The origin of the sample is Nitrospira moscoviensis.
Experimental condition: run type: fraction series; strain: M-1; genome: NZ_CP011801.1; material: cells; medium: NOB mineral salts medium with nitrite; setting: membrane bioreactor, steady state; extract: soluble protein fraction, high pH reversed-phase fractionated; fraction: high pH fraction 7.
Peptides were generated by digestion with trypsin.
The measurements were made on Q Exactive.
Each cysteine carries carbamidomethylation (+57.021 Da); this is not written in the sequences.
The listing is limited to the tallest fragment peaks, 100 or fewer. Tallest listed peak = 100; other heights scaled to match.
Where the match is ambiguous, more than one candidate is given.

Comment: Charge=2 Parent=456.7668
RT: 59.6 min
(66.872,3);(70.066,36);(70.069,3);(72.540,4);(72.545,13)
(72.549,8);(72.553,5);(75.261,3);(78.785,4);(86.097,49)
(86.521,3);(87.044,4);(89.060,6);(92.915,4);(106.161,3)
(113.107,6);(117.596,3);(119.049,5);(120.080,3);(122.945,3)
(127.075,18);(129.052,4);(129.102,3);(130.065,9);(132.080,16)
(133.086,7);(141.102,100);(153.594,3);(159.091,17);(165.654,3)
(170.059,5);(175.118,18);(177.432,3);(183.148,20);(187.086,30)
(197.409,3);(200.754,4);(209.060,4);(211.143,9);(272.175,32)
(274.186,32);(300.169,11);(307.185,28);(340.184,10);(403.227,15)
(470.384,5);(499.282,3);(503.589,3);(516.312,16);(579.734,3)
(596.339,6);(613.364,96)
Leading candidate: LWPIEVR
Confidence in the match: confident, 99%
Modified residues: none; Formula: C44H69N11O10; Precursor error: -4.2 ppm; Intensity explained: 57%; Bonds covered: 5 of 6; Protein's organism: Nitrospira moscoviensis; Neutral mass: 911.519 Da; Order taken from the database: L1-W2
What each peak is: {"613.36": "y5", "86.10": "imm L/I", "70.07": "imm P", "274.19": "y2", "272.18": "a2", "307.19": "y5^2", "183.15": "int. PI-CO", "175.12": "y1", "159.09": "imm W", "516.31": "y4", "403.23": "y3", "300.17": "b2", "340.18": "int. PIE", "211.14": "int. PI", "596.34": "y5-NH3", "499.28": "y4-NH3"}